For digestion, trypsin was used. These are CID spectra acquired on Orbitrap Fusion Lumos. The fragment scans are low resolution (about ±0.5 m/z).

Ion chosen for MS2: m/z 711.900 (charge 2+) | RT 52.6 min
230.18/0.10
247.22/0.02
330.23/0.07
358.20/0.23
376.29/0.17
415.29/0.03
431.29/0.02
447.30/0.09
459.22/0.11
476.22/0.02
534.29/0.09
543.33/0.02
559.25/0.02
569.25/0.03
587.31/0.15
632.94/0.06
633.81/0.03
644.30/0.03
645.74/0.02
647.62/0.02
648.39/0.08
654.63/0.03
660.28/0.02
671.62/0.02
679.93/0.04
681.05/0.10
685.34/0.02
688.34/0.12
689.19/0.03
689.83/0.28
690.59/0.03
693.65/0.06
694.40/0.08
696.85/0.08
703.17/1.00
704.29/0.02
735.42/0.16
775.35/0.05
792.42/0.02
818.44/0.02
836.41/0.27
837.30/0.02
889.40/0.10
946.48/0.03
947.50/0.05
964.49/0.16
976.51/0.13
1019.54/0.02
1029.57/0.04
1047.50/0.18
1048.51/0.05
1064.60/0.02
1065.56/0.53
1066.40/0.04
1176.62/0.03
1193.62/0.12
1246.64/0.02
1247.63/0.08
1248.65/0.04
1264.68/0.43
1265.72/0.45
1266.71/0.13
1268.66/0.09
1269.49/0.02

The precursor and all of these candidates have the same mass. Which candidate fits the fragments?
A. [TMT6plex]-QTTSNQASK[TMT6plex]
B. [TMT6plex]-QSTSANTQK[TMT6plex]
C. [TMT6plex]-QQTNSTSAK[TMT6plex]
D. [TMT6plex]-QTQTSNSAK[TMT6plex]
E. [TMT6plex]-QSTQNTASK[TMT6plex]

The answer is [TMT6plex]-QTQTSNSAK[TMT6plex], option D. For the b and y ions, the match counts are 9 for A, 7 for B, 10 for C, 16 for D and 6 for E.

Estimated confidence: near certain
Peaks accounted for: 330.23 is a1, 358.20 is b1, 376.29 is y1, 431.29 is a2, 447.30 is y2, 459.22 is b2, 534.29 is y3, 559.25 is a3, 569.25 is b3-H2O, 587.31 is b3, 648.39 is y4, 660.28 is a4, 688.34 is b4, 689.19 is b4 M+1, 703.17 is parent-H2O 2+, 735.42 is y5, 775.35 is b5, 818.44 is y6-H2O, 836.41 is y6, 837.30 is y6 M+1, 889.40 is b6, 946.48 is y7-H2O, 947.50 is y7-NH3, 964.49 is y7, 976.51 is b7, 1019.54 is a8, 1029.57 is b8-H2O, 1047.50 is b8, 1065.56 is y8, 1066.40 is y8 M+1